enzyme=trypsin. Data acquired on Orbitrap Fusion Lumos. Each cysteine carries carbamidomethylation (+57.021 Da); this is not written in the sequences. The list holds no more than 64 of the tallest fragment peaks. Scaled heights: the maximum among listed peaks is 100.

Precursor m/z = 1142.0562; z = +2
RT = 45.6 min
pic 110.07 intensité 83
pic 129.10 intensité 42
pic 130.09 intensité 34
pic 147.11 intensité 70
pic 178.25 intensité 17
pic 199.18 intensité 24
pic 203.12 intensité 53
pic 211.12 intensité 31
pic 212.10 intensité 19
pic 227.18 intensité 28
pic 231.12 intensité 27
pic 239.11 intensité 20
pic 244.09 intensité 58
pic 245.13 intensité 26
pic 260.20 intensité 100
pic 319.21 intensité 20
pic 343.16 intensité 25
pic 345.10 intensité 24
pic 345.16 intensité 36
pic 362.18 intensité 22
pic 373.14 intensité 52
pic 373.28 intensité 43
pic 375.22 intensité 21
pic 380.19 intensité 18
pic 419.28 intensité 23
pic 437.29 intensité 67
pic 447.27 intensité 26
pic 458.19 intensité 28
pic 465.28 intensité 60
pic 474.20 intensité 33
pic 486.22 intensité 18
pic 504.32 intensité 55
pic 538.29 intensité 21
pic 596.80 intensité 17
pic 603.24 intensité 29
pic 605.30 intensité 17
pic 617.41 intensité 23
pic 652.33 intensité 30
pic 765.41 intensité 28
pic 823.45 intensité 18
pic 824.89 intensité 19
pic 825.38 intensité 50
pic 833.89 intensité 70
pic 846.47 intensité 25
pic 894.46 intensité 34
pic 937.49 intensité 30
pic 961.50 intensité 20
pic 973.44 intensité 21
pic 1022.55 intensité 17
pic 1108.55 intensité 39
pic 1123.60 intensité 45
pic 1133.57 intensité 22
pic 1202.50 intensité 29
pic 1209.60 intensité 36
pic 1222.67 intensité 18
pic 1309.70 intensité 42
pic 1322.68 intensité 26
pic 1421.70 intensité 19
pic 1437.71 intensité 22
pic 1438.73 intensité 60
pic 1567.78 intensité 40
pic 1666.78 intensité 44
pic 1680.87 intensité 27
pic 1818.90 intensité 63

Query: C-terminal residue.
K (lysine).

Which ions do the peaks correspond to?
147.11: y1
260.20: y2
375.22: y3
538.29: y4
652.33: y5
765.41: y6
894.46: y7
1022.55: y8
1123.60: y9
1222.67: y10
1309.70: y11
1438.73: y12
1567.78: y13
1680.87: y14
231.12: b2
345.16: b3
474.20: b4
603.24: b5
129.10: y1-H2O
130.09: y1-NH3
203.12: a2
343.16: int(VNE)
373.14: int(NEE)
486.22: int(NEEL)

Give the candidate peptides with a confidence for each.
MVNEELEESVTKELNYDLK
Match probability: 99%
Likely co-fragmented peptide: IITHPNFNGNTLDNDIMLIK, charge 2, m/z 1142.09; its peaks: b2 227.18, y3 373.28, b4 465.28, y4 504.32, y5 617.41, b7 823.45, y7 846.47, b8 937.49, y8 961.50, b10 1108.55, b11 1209.60, b12 1322.68, b13 1437.71, b15 1666.78, y16 1818.90